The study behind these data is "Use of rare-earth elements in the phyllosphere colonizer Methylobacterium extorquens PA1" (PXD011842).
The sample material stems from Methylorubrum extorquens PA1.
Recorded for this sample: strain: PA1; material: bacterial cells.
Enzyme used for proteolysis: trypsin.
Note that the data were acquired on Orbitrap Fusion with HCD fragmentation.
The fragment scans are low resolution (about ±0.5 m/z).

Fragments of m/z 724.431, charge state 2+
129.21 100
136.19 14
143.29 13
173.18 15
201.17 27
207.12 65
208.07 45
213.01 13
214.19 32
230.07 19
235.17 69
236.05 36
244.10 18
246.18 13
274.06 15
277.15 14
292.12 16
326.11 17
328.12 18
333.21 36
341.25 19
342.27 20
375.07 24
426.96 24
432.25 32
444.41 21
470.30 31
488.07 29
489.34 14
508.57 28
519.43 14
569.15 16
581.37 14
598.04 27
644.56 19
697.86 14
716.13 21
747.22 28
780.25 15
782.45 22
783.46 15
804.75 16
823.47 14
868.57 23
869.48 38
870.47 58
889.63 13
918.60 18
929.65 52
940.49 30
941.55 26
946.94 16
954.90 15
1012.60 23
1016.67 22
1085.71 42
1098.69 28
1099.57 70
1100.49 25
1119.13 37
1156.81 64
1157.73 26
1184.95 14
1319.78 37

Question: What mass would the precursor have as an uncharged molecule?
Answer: With 1.00728 as the proton mass, (m/z − 1.00728) × 2 = 1446.847 Da.

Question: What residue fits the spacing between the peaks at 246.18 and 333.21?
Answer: Peak-to-peak difference 87.03; matches serine (S), residue mass 87.03.

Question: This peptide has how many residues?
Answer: Length: 14 residues.

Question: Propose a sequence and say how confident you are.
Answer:
  KYAGVGDIIVVSVK [99%]

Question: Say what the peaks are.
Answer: 246.18 (y2), 333.21 (y3), 432.25 (y4), 644.56 (y6), 929.65 (y9), 1085.71 (y11), 1156.81 (y12), 1319.78 (y13), 292.12 (b2), 519.43 (b5), 1016.67 (b10), 129.21 (y1-H2O), 1098.69 (b11-NH3), 136.19 (imm. Y), 1157.73 (y12 iso1)